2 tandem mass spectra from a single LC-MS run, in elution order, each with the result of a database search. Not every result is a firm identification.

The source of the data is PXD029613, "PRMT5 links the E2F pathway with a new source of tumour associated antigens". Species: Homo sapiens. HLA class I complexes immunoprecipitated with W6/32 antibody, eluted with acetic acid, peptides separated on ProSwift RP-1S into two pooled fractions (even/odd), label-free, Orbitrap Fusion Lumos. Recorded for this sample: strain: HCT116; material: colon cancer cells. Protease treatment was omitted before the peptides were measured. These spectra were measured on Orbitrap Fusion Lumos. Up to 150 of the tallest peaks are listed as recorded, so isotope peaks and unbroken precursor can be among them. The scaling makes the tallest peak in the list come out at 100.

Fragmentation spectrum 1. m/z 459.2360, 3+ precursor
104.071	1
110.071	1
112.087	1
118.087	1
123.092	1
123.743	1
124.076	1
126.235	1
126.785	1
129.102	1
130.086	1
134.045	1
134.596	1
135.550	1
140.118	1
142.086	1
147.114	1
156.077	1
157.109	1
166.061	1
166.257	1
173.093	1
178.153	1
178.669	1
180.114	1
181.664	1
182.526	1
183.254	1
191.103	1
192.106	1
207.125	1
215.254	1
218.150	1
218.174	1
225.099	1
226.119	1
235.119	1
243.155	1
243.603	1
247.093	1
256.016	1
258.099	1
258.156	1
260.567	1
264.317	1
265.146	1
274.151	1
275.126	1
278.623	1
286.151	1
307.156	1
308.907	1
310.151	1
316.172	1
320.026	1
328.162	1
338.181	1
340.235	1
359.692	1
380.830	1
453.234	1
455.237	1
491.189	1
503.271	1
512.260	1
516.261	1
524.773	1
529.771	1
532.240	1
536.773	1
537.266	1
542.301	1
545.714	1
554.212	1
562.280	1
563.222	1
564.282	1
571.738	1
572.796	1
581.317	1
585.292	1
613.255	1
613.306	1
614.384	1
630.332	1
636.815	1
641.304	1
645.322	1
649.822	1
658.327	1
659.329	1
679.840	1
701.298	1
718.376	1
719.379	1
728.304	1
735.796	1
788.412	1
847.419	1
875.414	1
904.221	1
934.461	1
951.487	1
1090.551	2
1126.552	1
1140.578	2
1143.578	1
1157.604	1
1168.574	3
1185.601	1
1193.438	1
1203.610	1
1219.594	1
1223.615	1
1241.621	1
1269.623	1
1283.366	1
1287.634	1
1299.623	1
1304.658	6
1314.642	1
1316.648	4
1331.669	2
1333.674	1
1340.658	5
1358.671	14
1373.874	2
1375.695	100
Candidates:
* RESREHRPHTA: 60%
* another sequence or form: 40%
What each peak is:
ion	m/z
p	1375.695
b9-NH3	1168.574
y9	1090.551
b10-NH3	1269.623
p-H2O³⁺	453.234
b9	1185.601
b7-NH3	934.461
b5	658.327
a9	1157.604
y2	191.103
immonium H	110.071
y6	718.376
b7	951.487
y10	1219.594
b2	286.151
b4²⁺	265.146
y7	847.419
a5	630.332
b5-NH3	641.304
b8-NH3²⁺	516.261
y5	581.317
y6²⁺	359.692
y3	328.162
b5 iso1	659.329
y9-NH3²⁺	537.266
b8²⁺	524.773
y6 iso1	719.379
y3-H2O	310.151
y9-H2O²⁺	536.773
b4-NH3	512.260
y2-H2O	173.093
immonium R-NH3	112.087
a2	258.156
y2 iso1	192.106
y5-NH3	564.282

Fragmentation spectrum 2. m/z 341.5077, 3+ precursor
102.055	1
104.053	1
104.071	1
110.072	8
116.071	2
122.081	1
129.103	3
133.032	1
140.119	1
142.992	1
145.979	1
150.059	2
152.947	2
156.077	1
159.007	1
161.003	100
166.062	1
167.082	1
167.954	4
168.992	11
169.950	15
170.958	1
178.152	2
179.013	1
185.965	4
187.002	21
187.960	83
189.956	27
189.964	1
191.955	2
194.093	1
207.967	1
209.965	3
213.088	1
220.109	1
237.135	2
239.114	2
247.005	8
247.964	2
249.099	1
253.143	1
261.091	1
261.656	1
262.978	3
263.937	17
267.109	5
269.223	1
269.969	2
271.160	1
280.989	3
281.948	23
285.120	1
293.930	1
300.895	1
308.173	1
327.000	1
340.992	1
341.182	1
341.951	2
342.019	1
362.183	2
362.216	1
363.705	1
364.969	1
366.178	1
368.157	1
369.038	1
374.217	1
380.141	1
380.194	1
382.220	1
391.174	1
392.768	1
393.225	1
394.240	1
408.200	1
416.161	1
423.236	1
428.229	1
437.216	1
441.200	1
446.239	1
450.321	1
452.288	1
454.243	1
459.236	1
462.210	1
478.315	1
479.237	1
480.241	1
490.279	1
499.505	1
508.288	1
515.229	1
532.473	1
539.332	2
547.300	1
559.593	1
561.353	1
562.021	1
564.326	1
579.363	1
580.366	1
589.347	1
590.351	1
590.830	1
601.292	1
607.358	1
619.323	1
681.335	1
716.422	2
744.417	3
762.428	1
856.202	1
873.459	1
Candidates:
* HELKVHEM: 90%
Source protein: NudC domain-containing protein 3 (NUDCD3, Q8IVD9) | Location: 323-330 | Order not shown by the fragments: H1-E2
What each peak is:
ion	m/z
immonium H	110.072
b2	267.109
b6	744.417
a6	716.422
a2	239.114
y1	150.059
b3-H2O	362.183
b5	607.358
a5	579.363
b2-H2O	249.099
b7	873.459
b3	380.194
immonium E	102.055
b5-H2O	589.347
immonium M	104.053
y3	416.161
y2-H2O	261.091
y4	515.229
b4	508.288
b7-H2O²⁺	428.229
b4-H2O	490.279
b6-H2O²⁺	363.705
b5-H2O iso1	590.351
a5 iso1	580.366